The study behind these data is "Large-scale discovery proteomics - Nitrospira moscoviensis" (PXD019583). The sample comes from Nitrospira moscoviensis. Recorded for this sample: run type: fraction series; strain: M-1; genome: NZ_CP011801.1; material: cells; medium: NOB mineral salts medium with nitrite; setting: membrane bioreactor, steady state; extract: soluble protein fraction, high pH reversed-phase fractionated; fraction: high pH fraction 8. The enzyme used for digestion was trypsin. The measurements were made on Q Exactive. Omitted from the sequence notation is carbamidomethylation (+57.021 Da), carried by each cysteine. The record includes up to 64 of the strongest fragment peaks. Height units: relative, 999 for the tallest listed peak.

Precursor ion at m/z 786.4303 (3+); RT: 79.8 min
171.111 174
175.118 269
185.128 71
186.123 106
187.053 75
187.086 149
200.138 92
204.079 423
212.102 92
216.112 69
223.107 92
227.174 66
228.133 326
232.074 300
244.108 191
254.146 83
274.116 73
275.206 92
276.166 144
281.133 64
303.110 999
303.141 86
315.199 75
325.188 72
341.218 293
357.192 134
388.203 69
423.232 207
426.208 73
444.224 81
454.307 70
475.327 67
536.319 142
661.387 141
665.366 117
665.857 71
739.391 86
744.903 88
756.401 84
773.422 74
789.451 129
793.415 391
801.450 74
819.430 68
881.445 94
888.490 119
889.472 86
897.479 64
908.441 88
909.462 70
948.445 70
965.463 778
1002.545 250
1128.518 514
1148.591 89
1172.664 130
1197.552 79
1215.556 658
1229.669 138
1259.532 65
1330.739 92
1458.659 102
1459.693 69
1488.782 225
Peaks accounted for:
| m/z | ion |
|---|---|
| 275.206 | y2 |
| 475.327 | y4 |
| 661.387 | y6 |
| 789.451 | y7 |
| 1002.545 | y9 |
| 1172.664 | y11 |
| 1229.669 | y12 |
| 1330.739 | y13 |
| 665.857 | y13^2 |
| 1488.782 | y15 |
| 744.903 | y15^2 |
| 801.450 | y16^2 |
| 232.074 | b2 |
| 303.110 | b3 |
| 756.401 | b7 |
| 739.391 | b7-NH3 |
| 204.079 | a2 |
| 228.133 | internal GGI |
| 341.218 | internal LLN |
Candidates:
1. CAALLNLLGTTGGINVQGETVKK [0.99]
Modifications: only the fixed ones
Molecular formula: C101H177N29O33S
Mass error: -4.0 ppm
Intensity explained: 38%
Backbone bonds with an ion: 12 of 22
Observed mass: 2356.269 Da
Residues whose order the peaks leave open: C1-A2, L4-L7, G9-T10, G13-I14, N15-V16, G18-E19, T20-V21
Further peaks fit a co-eluting peptide: LGWSYGDQELFTR [z=2] - b2 171.111, y1 175.118, y2 276.166, b3 357.192, y3 423.232, b4 444.224, y4 536.319, y6 793.415, y7 908.441, y8 965.463, y10 1215.556, y12 1458.659